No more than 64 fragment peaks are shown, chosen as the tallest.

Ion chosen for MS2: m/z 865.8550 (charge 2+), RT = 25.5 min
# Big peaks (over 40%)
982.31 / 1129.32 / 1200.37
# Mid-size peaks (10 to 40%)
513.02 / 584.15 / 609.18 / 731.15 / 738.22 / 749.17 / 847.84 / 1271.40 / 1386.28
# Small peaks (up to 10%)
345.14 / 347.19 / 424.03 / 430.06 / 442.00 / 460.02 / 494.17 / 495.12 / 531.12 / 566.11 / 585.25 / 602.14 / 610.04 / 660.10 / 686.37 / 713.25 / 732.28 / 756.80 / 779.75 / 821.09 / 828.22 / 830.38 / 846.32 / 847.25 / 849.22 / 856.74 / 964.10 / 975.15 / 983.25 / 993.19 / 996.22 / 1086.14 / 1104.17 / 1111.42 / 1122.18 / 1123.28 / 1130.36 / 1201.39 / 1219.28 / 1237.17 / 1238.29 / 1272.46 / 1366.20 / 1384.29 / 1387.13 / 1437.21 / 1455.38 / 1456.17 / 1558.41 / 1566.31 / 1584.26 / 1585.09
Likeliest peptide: ATGDDAAFDEEDFAEK, 0.99
Modified residues: none
Chemical formula: C73H103N17O32
Monoisotopic mass: 1729.6955 Da
Matched intensity: 88%
Bonds covered: 12 of 15
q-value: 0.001
Organism: Halobacterium salinarum
Precursor neutral mass: 1729.695 Da
Peak labels: 347.19 -> y3, 494.17 -> y4, 609.18 -> y5, 738.22 -> y6, 982.31 -> y8, 1129.32 -> y9, 1200.37 -> y10, 1271.40 -> y11, 1386.28 -> y12, 1558.41 -> y14, 779.75 -> y14^2, 830.38 -> y15^2, 345.14 -> b4, 460.02 -> b5, 531.12 -> b6, 602.14 -> b7, 749.17 -> b8, 993.19 -> b10, 1122.18 -> b11, 1237.17 -> b12, 1384.29 -> b13, 1455.38 -> b14, 849.22 -> y7-H2O, 1111.42 -> y9-H2O, 442.00 -> b5-H2O, 513.02 -> b6-H2O, 584.15 -> b7-H2O, 731.15 -> b8-H2O, 846.32 -> b9-H2O, 975.15 -> b10-H2O, 1219.28 -> b12-H2O, 856.74 -> precursor-H2O^2, 585.25 -> b7-H2O+i, 610.04 -> y5+i, 732.28 -> b8-H2O+i, 847.25 -> b9-H2O+i, 983.25 -> y8+i, 1123.28 -> b11+i, 1130.36 -> y9+i, 1201.39 -> y10+i, 1238.29 -> b12+i, 1272.46 -> y11+i, 1387.13 -> y12+i

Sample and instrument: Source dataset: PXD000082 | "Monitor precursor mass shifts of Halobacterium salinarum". Species in the dataset: Halobacterium salinarum and Homo sapiens. Experimental condition: strain: NRC-1; material: gas vesicle-depleted cell lysate; medium: complex Halobacterium medium with trace metals (CM+). Cleaved with trypsin. Run on LTQ Orbitrap, fragmented with CID. The fragment scans are low resolution (about ±0.5 m/z).